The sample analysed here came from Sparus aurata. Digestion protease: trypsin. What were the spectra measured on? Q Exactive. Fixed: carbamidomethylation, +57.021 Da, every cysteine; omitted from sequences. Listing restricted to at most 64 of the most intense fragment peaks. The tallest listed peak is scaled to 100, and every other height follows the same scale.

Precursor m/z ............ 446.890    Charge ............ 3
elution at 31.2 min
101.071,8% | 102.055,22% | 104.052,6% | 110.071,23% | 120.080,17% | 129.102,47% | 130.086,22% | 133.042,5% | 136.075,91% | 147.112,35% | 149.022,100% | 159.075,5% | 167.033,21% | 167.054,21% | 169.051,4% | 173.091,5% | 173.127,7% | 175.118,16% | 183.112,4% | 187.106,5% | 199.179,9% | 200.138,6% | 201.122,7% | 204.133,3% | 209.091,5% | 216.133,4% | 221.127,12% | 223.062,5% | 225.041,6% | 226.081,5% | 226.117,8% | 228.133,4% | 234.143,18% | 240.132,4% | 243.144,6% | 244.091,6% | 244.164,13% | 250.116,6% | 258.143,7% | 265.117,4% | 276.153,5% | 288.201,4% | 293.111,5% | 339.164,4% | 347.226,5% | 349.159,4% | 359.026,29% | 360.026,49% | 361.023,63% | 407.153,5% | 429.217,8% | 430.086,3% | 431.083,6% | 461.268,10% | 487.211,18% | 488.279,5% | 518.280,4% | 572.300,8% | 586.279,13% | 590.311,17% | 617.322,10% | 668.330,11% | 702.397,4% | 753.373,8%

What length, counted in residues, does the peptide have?
11 amino acid residues.

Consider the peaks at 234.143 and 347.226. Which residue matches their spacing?
The separation is 113.083, consistent with leucine or isoleucine (L/I) at residue mass 113.084.

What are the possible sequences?
NKEDVYENLSK [very strong]

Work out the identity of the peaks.
imm E	102.055
y1-H2O	129.102
y1-NH3	130.086
imm Y	136.075
y1	147.112
y2-H2O	216.133
b2-NH3	226.117
y2	234.143
b2	243.144
y3	347.226
int. YEN	407.153
y4	461.268
b4	487.211
y5-H2O	572.300
b5	586.279
y5	590.311
y6	753.373

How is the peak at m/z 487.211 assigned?
m/z 487.211 is assigned as b4, that is, the first 4 residues (NKED), charge 1+.

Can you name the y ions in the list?
y1, y2, y3, y4, y5 and y6.

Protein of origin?
protein-tyrosine-phosphatase (PTPN6, A0A671WLW3), residues 552 to 562.

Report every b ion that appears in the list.
b2, b4 and b5.